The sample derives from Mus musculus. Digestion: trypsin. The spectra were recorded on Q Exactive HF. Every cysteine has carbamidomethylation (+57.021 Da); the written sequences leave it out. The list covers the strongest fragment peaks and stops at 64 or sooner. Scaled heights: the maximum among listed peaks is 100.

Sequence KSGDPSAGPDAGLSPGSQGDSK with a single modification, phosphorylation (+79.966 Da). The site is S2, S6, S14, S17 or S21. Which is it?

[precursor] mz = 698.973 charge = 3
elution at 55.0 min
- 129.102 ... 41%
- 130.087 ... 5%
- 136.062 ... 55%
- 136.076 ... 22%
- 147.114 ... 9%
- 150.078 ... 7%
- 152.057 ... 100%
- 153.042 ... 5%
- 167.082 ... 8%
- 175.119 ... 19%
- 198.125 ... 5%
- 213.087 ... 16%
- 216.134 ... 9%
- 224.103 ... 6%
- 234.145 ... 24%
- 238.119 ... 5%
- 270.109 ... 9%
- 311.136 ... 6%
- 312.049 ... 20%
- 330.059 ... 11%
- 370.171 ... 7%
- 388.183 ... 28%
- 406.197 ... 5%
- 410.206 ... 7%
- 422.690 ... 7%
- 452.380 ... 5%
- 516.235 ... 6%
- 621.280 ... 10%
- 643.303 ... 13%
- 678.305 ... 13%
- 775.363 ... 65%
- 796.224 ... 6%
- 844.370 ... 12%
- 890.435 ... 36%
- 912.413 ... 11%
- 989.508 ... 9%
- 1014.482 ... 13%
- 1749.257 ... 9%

Ion(s) y6 at 621.280, y7 at 678.305 and y8 at 775.363: match for S14, no match for S17. With the modification on S14 there is a fit to y2 at 234.145, y7 at 678.305 and y8 at 775.363; with it on S21 there is not. The assignment to S14 agrees with b7 at 643.303 and b10 at 912.413, while the assignment to S6 does not. Modified at S14: KSGDPSAGPDAGLS[+79.9663]PGSQGDSK.

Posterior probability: 0.99
Annotation: {"147.11": "y1", "234.15": "y2", "406.20": "y4", "621.28": "y6", "678.31": "y7", "775.36": "y8", "216.13": "b2", "388.18": "b4", "643.30": "b7", "912.41": "b10", "129.10": "y1-H2O", "130.09": "y1-NH3", "516.24": "y5-H2O", "844.37": "y9-H3PO4", "422.69": "y9-H3PO4++", "1014.48": "y11-H3PO4", "198.13": "b2-H2O", "370.17": "b4-H2O", "270.11": "int GDP", "410.21": "int PSAGP"}